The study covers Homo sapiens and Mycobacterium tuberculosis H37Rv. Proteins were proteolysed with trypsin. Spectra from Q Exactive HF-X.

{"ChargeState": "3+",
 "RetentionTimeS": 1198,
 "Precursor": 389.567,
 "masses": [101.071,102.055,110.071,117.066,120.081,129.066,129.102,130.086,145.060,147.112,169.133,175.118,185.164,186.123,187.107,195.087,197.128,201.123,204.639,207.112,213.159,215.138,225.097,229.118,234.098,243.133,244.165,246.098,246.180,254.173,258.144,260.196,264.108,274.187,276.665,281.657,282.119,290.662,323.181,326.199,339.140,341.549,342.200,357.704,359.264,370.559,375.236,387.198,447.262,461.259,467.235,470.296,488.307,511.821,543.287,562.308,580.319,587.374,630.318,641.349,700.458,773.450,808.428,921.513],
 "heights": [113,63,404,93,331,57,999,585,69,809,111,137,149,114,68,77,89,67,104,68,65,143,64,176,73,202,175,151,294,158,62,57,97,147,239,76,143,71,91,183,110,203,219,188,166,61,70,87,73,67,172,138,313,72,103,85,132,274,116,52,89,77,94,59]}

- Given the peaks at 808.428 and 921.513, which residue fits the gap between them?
  The distance between the peaks is 113.085, which fits the residue mass of leucine or isoleucine (L/I), 113.084.

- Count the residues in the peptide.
  It contains 11 residues.

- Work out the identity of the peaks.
  y(1) +K at 147.11 | y(2) +V at 246.18 | y(3) +L at 359.26 | y(4) +E at 488.31 | y(5) +V at 587.37 | y(6) +I at 700.46 | y(9)++ +HGK at 511.82 | y(9)+++ at 341.55 | y(10)+++ +S at 370.56 | b(2) +GS at 145.06 | b(3) +H at 282.12 | b(4) +G at 339.14 | b(5) +K at 467.24 | b(6) +I at 580.32 | b(6)++ at 290.66 | b(8) +VE at 808.43 | b(9) +L at 921.51 | b(9)++ at 461.26 | y(1)-H2O at 129.10 | y(1)-NH3 at 130.09 | y(4)-H2O at 470.30 | b(3)-H2O at 264.11 | b(6)-H2O at 562.31 | b(6)-H2O++ at 281.66 | a(2) at 117.07 | int IV-CO at 185.16 | int GK at 186.12 | int HG at 195.09 | int VE-CO at 201.12 | int IV at 213.16 | int EL-CO at 215.14 | int SH at 225.10 | int VE at 229.12 | int EL at 243.13 | int HGK at 323.18 | int IVE at 342.20 | imm. E at 102.06 | imm. H at 110.07

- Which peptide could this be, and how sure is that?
  GSHGKIVELVK
ID confidence: near certain